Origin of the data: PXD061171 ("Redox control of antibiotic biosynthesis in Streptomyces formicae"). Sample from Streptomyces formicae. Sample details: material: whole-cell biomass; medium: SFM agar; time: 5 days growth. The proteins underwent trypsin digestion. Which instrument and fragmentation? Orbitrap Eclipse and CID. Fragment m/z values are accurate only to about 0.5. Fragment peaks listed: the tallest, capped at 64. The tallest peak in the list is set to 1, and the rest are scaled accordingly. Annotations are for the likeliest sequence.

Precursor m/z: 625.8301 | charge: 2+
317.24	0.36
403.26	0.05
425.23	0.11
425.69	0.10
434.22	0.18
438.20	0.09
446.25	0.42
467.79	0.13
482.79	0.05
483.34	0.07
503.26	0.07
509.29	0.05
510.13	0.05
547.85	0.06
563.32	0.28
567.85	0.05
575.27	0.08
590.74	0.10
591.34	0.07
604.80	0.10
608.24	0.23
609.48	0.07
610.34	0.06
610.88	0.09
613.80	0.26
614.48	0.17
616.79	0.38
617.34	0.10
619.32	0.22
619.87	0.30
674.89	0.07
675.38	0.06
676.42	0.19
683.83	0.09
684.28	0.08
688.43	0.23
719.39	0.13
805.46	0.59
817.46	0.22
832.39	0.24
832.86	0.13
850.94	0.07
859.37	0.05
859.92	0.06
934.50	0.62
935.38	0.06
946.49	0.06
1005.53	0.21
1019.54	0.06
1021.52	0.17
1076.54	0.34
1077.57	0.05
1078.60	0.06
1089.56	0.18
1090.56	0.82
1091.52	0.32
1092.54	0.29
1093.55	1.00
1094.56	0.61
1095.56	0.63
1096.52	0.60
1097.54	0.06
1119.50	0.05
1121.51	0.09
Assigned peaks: 317.24 = y3, 446.25 = y4, 575.27 = y5, 688.43 = y6, 817.46 = y7, 434.22 = b1, 563.32 = b2, 676.42 = b3, 805.46 = b4, 934.50 = b5, 1005.53 = b6, 1076.54 = b7, 616.79 = precursor-H2O^2+, 935.38 = b5 isotope, 1077.57 = b7 isotope
Sequences that fit:
* [+304.2071]-EEIEEAAR, confident, 99%
Chemical formula: C46[13C]7H88N12[15N]2O20; Monoisotopic mass: 1249.6475 Da; Precursor mass error: -1.5 ppm; Source protein: Fatty acid ABC transporter ATP-binding/permease protein (KY5_2523, A0A291Q736); Species: Streptomyces formicae; Neutral mass: 1249.646 Da; Order taken from the database: none